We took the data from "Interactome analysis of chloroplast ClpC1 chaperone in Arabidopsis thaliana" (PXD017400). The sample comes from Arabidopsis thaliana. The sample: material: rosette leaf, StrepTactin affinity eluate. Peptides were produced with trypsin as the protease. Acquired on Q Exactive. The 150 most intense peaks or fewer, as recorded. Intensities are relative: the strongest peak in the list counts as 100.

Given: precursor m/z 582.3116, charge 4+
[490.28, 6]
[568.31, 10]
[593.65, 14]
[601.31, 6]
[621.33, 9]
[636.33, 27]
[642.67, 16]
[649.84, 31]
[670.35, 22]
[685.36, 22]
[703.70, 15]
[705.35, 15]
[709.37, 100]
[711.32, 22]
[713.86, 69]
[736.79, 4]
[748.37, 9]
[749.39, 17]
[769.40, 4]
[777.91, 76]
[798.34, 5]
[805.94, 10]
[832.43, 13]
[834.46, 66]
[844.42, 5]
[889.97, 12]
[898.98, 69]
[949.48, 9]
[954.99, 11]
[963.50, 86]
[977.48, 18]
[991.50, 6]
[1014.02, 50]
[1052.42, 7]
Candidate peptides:
#1 SLVTEELKQYFRPE[+57.0215]FLNR 65%
Annotated peaks: 832.43 [y6], 568.31 [y8²⁺], 649.84 [y9²⁺], 713.86 [y10²⁺], 777.91 [y11²⁺], 834.46 [y12²⁺], 898.98 [y13²⁺], 963.50 [y14²⁺], 642.67 [y14³⁺], 1014.02 [y15²⁺], 709.37 [y16³⁺], 705.35 [y10-NH3²⁺], 769.40 [y11-NH3²⁺], 889.97 [y13-H2O²⁺], 954.99 [y14-NH3²⁺]